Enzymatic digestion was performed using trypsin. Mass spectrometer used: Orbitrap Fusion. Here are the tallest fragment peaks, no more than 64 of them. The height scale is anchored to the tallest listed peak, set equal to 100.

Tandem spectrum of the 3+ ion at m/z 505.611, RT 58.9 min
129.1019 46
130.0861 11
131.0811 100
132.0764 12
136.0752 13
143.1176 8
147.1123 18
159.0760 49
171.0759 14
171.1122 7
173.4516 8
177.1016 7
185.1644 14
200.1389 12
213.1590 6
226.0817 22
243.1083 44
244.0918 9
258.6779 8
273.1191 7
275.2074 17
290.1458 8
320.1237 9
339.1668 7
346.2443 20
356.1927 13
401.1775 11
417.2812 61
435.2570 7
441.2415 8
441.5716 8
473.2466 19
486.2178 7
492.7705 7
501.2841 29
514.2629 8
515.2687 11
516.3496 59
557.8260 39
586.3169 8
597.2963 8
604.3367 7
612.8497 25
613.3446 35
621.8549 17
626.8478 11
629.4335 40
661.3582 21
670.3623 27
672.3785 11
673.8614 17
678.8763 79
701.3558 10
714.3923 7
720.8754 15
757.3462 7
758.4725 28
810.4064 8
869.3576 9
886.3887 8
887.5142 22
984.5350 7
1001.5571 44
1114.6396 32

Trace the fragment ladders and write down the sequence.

A precursor at m/z 505.611 with charge 3+ means a neutral mass of 1513.811 Da.

y series from the C-terminal end, starting value H2O + H+ (19.018):
y1 147.1123: +128.0945 = K
y2 275.2074: +128.0951 = K
y3 346.2443: +71.0369 = A
y4 417.2812: +71.0369 = A
y5 516.3496: +99.0684 = V
y6 629.4335: +113.0839 = L/I
y7 758.4725: +129.0390 = E
y8 887.5142: +129.0417 = E
y9 1001.5571: +114.0429 = N
y10 1114.6396: +113.0825 = L/I
From the end of the y ladder to the whole peptide (MH+): 400.18 = an unread stretch

Reading from the N-terminal end, the b series starts at a proton (1.007):
b2 159.0760: +158.0687 = a gap that fits A + S, or G + T (order open)
b3 273.1191: +114.0431 = N
b4 401.1775: +128.0584 = Q
b5 514.2629: +113.0854 = L/I
b7 757.3462: +243.0833 = a gap that fits D + Q, or E + N, or G + W (order open)
b8 886.3887: +129.0425 = E

What the steps support is (158.0687 Da)NQLNEELVAAKK; they leave the rest open. Mass does not tell L from I, so L stands for either.

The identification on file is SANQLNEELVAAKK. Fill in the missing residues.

The gap of 158.0687 is SA, calculated 158.069.
Total: 1513.810 Da calculated, 1513.811 Da from the precursor.

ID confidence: confident, 99%
Fragment annotation: 147.1123 y1 | 275.2074 y2 | 346.2443 y3 | 417.2812 y4 | 516.3496 y5 | 258.6779 y5^2 | 629.4335 y6 | 758.4725 y7 | 887.5142 y8 | 1001.5571 y9 | 501.2841 y9^2 | 1114.6396 y10 | 557.8260 y10^2 | 621.8549 y11^2 | 678.8763 y12^2 | 714.3923 y13^2 | 159.0760 b2 | 273.1191 b3 | 401.1775 b4 | 514.2629 b5 | 757.3462 b7 | 886.3887 b8 | 129.1019 y1-H2O | 130.0861 y1-NH3 | 435.2570 y8-H2O^2 | 984.5350 y9-NH3 | 492.7705 y9-NH3^2 | 612.8497 y11-H2O^2 | 613.3446 y11-NH3^2 | 670.3623 y12-NH3^2 | 869.3576 b8-NH3 | 131.0811 a2 | 143.1176 internal VA-CO | 171.1122 internal VA | 185.1644 internal LV-CO | 200.1389 internal AK | 213.1590 internal LV | 226.0817 internal NE-H2O | 243.1083 internal NQ | 244.0918 internal NE | 356.1927 internal NQL | 486.2178 internal LNEE